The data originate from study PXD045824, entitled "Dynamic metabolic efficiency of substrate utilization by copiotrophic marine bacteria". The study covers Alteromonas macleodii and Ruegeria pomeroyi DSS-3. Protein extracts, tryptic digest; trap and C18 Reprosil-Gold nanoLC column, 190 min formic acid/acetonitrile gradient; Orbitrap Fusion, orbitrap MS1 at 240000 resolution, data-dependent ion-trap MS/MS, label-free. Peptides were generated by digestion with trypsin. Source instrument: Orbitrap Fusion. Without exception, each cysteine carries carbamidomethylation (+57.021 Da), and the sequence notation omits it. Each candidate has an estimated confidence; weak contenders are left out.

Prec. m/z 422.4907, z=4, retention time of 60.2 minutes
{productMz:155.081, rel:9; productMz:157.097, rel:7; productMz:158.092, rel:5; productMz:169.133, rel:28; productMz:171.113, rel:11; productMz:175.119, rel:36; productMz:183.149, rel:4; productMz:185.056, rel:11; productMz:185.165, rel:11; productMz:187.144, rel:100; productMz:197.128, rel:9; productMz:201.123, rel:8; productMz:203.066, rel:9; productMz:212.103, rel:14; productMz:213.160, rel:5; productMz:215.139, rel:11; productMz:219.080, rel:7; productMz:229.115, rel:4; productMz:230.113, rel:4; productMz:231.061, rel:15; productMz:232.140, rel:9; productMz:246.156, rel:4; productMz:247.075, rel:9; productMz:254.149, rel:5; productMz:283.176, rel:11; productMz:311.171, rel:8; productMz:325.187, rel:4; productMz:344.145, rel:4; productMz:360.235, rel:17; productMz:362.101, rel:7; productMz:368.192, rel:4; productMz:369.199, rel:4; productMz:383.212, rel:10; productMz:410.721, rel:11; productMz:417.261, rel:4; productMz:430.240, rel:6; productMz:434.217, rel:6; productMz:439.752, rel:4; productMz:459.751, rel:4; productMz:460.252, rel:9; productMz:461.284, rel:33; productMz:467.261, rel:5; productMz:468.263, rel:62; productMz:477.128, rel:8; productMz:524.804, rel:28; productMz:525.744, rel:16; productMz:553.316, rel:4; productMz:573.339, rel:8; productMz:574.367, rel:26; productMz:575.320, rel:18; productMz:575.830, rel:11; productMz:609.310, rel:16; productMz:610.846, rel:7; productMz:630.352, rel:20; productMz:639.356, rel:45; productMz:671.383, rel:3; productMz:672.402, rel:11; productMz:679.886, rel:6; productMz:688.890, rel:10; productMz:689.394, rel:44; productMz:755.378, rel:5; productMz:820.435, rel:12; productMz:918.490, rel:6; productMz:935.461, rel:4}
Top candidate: VGGPVGATLGIRPEHAR
Reliability: 99%
Lower-ranked matches: none
Modified residues: none; Theoretical neutral mass: 1685.9325 Da; Explained intensity: 32%; Bond coverage: 10 of 16; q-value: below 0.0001; Taxon: Ruegeria pomeroyi; Observed mass: 1685.934 Da; Stretches of unproven order: V1-G2, G3-P4, V5-G6, A7-T8, I11-R12, P13-E14
What each peak is:
y1 +R: 175.119
y2 +A: 246.156
y3 +H: 383.212
y5 +PE: 609.310
y7++ +IR: 439.752
y8++ +G: 468.263
y9++ +L: 524.804
y11++ +AT: 610.846
y13++ +VG: 688.890
b2 +VG: 157.097
b4 +GP: 311.171
b6 +VG: 467.261
y1-NH3: 158.092
y8-NH3: 918.490
y8-NH3++: 459.751
y12-H2O++: 630.352
y13-H2O++: 679.886
a4: 283.176
int. GGP: 212.103
int. GAT: 230.113
int. GPV: 254.149
int. PVGA: 325.187
Probable second peptide in the scan: TLDDMDLTGKR/3 at m/z 422.21, with b2 215.139, y3 360.235, y4 461.284, y5 574.367, y6 689.394, y7 820.435, y8 935.461